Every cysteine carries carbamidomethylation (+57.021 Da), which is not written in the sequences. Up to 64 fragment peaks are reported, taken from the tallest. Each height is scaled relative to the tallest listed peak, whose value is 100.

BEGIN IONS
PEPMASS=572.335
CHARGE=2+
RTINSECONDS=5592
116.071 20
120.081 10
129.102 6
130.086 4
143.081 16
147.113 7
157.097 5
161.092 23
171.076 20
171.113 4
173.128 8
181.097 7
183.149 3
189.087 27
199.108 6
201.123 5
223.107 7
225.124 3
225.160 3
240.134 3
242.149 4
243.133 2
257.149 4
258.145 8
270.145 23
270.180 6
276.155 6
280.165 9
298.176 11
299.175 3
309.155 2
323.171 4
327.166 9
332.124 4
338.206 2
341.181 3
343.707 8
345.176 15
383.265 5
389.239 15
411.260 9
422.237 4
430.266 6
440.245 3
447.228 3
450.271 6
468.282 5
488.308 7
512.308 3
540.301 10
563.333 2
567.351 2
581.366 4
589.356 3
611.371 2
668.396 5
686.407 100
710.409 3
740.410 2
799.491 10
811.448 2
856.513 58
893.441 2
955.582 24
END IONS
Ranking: {"STVGLPTVLEK": "99%"}
Species: Homo sapiens
Order not fixed by the main ion series: S1-T2
Assigned peaks:
m/z 147.113: y1
m/z 276.155: y2
m/z 389.239: y3
m/z 488.308: y4
m/z 589.356: y5
m/z 686.407: y6
m/z 343.707: y6^2
m/z 799.491: y7
m/z 856.513: y8
m/z 955.582: y9
m/z 189.087: b2
m/z 345.176: b4
m/z 129.102: y1-H2O
m/z 130.086: y1-NH3
m/z 258.145: y2-H2O
m/z 668.396: y6-H2O
m/z 171.076: b2-H2O
m/z 270.145: b3-H2O
m/z 327.166: b4-H2O
m/z 161.092: a2
m/z 563.333: precursor-H2O^2
m/z 157.097: VG internal
m/z 171.113: GL internal
m/z 173.128: TV-CO internal
m/z 181.097: PT-H2O internal
m/z 199.108: PT internal
m/z 201.123: TV internal
m/z 225.124: LE-H2O internal
m/z 243.133: LE internal
m/z 270.180: VGL internal
m/z 280.165: PTV-H2O internal
m/z 298.176: PTV internal
m/z 411.260: LPTV internal
m/z 540.301: PTVLE internal

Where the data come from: In terms of species, the sample is from Homo sapiens. Recorded for this sample: method: Q Exactive, LC-MS/MS. MS2 fragmentation method: HCD.